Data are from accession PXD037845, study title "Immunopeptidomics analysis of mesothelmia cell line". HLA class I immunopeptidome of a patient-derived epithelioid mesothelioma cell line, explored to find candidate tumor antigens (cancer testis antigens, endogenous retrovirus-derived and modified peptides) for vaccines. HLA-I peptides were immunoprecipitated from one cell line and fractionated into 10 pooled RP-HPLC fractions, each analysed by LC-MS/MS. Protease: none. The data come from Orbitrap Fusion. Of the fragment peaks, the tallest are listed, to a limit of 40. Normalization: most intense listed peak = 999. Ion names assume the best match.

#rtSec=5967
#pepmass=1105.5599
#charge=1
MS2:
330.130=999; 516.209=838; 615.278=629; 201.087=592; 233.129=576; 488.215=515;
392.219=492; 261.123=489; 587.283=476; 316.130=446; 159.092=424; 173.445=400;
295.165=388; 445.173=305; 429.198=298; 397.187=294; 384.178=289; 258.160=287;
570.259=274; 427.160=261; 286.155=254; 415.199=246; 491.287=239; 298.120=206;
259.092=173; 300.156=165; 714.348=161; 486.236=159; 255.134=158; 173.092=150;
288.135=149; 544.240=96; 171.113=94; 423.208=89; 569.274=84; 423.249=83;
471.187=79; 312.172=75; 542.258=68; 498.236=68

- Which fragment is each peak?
    295.165 y2
  392.219 y3
  491.287 y4
  201.087 b2
  330.130 b3
  516.209 b4
  615.278 b5
  714.348 b6
  173.092 a2
  488.215 a4
  587.283 a5
  233.129 int PY-CO
  258.160 int WV-CO
  259.092 int EE
  261.123 int PY
  286.155 int WV
  288.135 int EW-CO
  298.120 int EW-H2O
  316.130 int EW
  397.187 int EWV-H2O
  415.199 int EWV
  427.160 int EEW-H2O
  445.173 int EEW
  544.240 int EEWV
  159.092 imm(W)

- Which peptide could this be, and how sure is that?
  AEEWVVPYI
Conf.: high, 99%
Also possible: -

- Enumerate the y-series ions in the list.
  y2, y3 and y4.

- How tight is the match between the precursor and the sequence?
  The deviation from the calculated m/z of 1105.5564 is +3.1 ppm.